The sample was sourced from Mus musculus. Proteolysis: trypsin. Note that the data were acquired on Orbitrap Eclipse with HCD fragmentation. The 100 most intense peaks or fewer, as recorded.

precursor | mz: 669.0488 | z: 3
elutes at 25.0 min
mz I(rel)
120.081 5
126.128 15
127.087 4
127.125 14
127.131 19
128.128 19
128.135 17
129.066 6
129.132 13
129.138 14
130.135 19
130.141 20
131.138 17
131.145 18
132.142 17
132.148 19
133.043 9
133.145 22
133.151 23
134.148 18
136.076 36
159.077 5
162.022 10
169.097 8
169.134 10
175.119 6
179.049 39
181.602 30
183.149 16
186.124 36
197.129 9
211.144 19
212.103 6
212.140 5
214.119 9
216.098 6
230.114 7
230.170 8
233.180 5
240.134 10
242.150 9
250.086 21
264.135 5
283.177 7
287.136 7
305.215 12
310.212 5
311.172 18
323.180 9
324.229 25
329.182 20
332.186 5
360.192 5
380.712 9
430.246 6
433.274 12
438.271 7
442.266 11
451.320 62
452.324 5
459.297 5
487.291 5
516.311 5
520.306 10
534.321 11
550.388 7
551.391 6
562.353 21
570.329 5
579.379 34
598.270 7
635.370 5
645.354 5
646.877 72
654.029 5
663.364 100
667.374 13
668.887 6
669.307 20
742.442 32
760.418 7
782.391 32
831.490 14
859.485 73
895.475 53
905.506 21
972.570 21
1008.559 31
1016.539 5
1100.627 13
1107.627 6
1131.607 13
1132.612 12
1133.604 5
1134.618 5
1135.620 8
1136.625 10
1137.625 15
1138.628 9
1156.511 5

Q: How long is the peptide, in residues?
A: Its length is 11 residues.

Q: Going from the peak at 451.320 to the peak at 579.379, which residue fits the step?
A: It works out to 128.059, which fits glutamine (Q) (residue mass 128.059).

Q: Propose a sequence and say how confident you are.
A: {"[TMTpro]-QTEPVLQYYQK[TMTpro]": 0.99}

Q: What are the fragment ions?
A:
y1: 451.320
y2: 579.379
y3: 742.442
y4: 905.506
b1: 433.274
b2: 534.321
b3: 663.364
b4: 760.418
b5: 859.485
b6: 972.570
b7: 1100.627
y2-NH3: 562.353
y5-NH3: 1016.539
b2-H2O: 516.311
b3-H2O: 645.354
a3: 635.370
a5: 831.490
int PVL: 310.212
int PVLQ: 438.271
imm. Y: 136.076
whole tag: 305.215
reporter ion: 126.128
reporter ion: 127.125
reporter ion: 127.131
reporter ion: 128.128
reporter ion: 128.135
reporter ion: 129.132
reporter ion: 129.138
reporter ion: 130.135
reporter ion: 130.141
reporter ion: 131.138
reporter ion: 131.145
reporter ion: 132.142
reporter ion: 132.148
reporter ion: 133.145
reporter ion: 133.151
reporter ion: 134.148
y1 M+1: 452.324